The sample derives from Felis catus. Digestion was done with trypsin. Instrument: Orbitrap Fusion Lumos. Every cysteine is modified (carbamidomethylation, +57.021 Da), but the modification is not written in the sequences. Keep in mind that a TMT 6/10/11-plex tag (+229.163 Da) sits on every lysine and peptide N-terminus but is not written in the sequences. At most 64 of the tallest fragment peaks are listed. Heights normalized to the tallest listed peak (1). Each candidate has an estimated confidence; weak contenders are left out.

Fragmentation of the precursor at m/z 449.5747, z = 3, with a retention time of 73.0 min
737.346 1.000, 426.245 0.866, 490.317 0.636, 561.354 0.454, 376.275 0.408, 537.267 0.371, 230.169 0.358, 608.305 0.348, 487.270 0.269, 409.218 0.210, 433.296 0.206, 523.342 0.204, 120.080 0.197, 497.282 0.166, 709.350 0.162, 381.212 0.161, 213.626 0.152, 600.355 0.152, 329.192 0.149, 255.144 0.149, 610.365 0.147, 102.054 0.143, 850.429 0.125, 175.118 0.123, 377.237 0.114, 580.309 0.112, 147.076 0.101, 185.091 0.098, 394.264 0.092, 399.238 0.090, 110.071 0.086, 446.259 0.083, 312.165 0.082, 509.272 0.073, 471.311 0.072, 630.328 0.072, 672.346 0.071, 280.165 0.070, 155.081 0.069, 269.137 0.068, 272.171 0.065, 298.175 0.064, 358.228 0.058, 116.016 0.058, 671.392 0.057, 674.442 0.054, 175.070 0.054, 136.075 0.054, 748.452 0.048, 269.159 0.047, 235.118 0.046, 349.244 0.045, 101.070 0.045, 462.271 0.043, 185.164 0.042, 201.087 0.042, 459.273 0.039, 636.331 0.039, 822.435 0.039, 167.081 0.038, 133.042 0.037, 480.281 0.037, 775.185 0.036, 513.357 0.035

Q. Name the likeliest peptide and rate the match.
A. FCAELAPGPR
Confidence: 99%

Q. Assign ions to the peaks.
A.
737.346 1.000 b4, 426.245 0.866 y4, 490.317 0.636 none, 561.354 0.454 none, 376.275 0.408 none, 537.267 0.371 b2, 230.169 0.358 tag ion, 608.305 0.348 b3, 487.270 0.269 none, 409.218 0.210 y4-NH3, 433.296 0.206 none, 523.342 0.204 none, 120.080 0.197 immonium F, 497.282 0.166 y5, 709.350 0.162 a4, 381.212 0.161 none, 213.626 0.152 y4^2+, 600.355 0.152 none, 329.192 0.149 y3, 255.144 0.149 y2-NH3, 610.365 0.147 y6, 102.054 0.143 immonium E, 850.429 0.125 b5, 175.118 0.123 y1, 377.237 0.114 b1, 580.309 0.112 a3, 147.076 0.101 none, 185.091 0.098 none, 394.264 0.092 none, 399.238 0.090 none, 110.071 0.086 none, 446.259 0.083 none, 312.165 0.082 y3-NH3, 509.272 0.073 a2, 471.311 0.072 none, 630.328 0.072 none, 672.346 0.071 none, 280.165 0.070 none, 155.081 0.069 internal PG, 269.137 0.068 none, 272.171 0.065 y2, 298.175 0.064 none, 358.228 0.058 none, 116.016 0.058 none, 671.392 0.057 none, 674.442 0.054 none, 175.070 0.054 none, 136.075 0.054 none, 748.452 0.048 none, 269.159 0.047 none, 235.118 0.046 none, 349.244 0.045 a1, 101.070 0.045 none, 462.271 0.043 none, 185.164 0.042 none, 201.087 0.042 internal AE, 459.273 0.039 none, 636.331 0.039 none, 822.435 0.039 a5, 167.081 0.038 none, 133.042 0.037 immonium C(cam), 480.281 0.037 none, 775.185 0.036 none, 513.357 0.035 none

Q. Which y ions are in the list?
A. y1, y2, y3, y4, y5 and y6.

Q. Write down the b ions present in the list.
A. b1, b2, b3, b4 and b5.

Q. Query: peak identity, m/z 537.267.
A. The ion observed at m/z 537.267 is b2. It represents the first 2 residues (FC), charge 1+.

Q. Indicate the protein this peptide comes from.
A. UDP-N-acetylglucosamine pyrophosphorylase 1 like 1 (UAP1L1, A0ABI7Z7D8), residues 22 to 31.